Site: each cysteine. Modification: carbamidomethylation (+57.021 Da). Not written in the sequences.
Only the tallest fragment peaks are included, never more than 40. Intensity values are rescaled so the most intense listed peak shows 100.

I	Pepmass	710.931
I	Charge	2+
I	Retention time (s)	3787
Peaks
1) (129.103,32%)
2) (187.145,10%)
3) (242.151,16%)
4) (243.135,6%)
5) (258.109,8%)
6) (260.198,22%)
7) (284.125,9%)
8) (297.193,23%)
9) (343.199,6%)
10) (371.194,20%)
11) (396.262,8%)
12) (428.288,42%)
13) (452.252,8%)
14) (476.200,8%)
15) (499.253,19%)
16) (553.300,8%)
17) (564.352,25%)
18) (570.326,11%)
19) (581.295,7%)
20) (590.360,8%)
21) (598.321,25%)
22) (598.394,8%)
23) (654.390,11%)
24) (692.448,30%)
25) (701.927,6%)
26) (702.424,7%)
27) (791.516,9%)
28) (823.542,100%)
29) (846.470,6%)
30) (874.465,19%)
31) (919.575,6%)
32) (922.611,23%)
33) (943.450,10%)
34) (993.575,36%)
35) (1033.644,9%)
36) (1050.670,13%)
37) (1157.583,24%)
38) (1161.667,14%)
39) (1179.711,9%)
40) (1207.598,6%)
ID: AGLEQVPKGLPAKL
Posterior probability: 0.99
Modifications: none | Chemical formula: C65H113N17O18 | Theoretical neutral mass: 1419.8449 Da | Intensity explained: 71% | Bond coverage: 7 of 13 | Organism: Homo sapiens | Neutral mass: 1419.847 Da | Residues the ladder does not order: A1-L3, P7-K8, G9-L10, P11-A12, K13-L14
Identified fragments: {"242.151": "b3", "243.135": "int LE", "258.109": "int EQ", "260.198": "y2", "297.193": "int PAK", "343.199": "a4", "371.194": "b4", "396.262": "int PKGL", "428.288": "y4", "499.253": "b5", "564.352": "int PKGLPA", "570.326": "a6", "581.295": "b6-NH3", "590.360": "y11^2", "598.321": "b6", "598.394": "y6", "701.927": "parent-H2O^2", "702.424": "parent-NH3^2", "823.542": "y8", "922.611": "y9", "993.575": "b10", "1033.644": "y10-NH3", "1050.670": "y10", "1161.667": "b12", "1179.711": "y11"}

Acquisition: Source organism: Homo sapiens. Conditions of this sample: method: Orbitrap Fusion Lumos, chymotrypsin digest, EThcD. The proteins were cleaved with chymotrypsin. Method used for fragmentation: HCD.